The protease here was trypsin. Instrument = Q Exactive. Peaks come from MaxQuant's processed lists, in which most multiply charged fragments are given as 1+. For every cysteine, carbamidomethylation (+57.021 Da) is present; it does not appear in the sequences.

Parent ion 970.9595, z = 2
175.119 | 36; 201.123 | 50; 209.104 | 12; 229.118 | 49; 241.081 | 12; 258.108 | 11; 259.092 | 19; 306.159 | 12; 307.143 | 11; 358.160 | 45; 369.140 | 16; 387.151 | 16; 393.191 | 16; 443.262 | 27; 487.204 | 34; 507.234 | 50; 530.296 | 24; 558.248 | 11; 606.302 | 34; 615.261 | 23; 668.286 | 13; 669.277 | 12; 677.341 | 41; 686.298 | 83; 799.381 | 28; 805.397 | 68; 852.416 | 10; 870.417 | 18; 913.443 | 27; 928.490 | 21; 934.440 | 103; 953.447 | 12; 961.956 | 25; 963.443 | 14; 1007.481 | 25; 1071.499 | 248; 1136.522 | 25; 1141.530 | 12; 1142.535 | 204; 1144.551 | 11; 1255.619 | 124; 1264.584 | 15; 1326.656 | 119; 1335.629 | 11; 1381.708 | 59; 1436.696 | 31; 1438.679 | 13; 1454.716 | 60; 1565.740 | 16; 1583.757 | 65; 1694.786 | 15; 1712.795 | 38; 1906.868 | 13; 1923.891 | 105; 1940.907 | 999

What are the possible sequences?
DLEEQALAHEQAVNSMR
Confidence: 0.99

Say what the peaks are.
{"175.12": "y1", "201.12": "a2", "209.10": "internal AH", "229.12": "b2", "241.08": "internal EE-H2O", "258.11": "internal EQ", "259.09": "internal EE", "306.16": "y2", "358.16": "b3", "369.14": "internal EEQ-H2O", "387.15": "internal EEQ", "393.19": "y3", "487.20": "b4", "507.23": "y4", "606.30": "y5", "615.26": "b5", "668.29": "b6-H2O", "669.28": "b6-NH3", "677.34": "y6", "686.30": "b6", "799.38": "b7", "805.40": "y7", "852.42": "b8-H2O", "870.42": "b8", "913.44": "y16(2+)", "934.44": "y8", "961.96": "prec-H2O(2+)", "1007.48": "b9", "1071.50": "y9", "1136.52": "b10", "1142.54": "y10", "1255.62": "y11", "1264.58": "b11", "1326.66": "y12", "1436.70": "y13-H2O", "1454.72": "y13", "1565.74": "y14-H2O", "1583.76": "y14", "1694.79": "y15-H2O", "1712.80": "y15", "1940.91": "prec"}

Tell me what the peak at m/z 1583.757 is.
The peak at m/z 1583.757 is the ion y14, which here means the last 14 residues (EQALAHEQAVNSMR), charge 1+.

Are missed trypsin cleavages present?
Count: 0.

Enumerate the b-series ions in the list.
b2, b3, b4, b5, b6, b7, b8, b9, b10 and b11.